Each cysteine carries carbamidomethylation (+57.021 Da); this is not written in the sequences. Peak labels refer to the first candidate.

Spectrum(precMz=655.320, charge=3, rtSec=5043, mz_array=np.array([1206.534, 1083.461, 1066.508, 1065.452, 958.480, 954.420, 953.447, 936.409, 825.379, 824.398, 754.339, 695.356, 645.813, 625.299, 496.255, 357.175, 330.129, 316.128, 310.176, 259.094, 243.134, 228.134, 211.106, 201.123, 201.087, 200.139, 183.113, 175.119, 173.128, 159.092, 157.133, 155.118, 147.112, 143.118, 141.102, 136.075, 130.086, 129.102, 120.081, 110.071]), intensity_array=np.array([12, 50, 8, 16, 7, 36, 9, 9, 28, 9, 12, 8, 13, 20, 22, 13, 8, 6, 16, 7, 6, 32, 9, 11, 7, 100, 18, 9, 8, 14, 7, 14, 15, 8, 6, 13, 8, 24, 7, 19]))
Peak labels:
* 129.102 = y1-H2O
* 147.112 = y1
* 159.092 = immonium W
* 130.086 = y1-NH3
Peptide call: QQWEMKTEEGDLLQTK
Estimated probability: 0.60
Lower-ranked matches: GSGLGARGSSYGVTSTESYK (0.10); other (0.30)
More than one sequence is compatible with the scan.
Neutral mass: 1962.938 Da

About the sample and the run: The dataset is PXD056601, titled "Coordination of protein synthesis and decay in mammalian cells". Derived from Mus musculus. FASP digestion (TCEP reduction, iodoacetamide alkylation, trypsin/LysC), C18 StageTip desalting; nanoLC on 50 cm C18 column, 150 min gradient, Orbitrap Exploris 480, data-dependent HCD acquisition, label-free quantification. Enzyme used for proteolysis: trypsin. Recorded with HCD fragmentation (instrument: Orbitrap Exploris 480).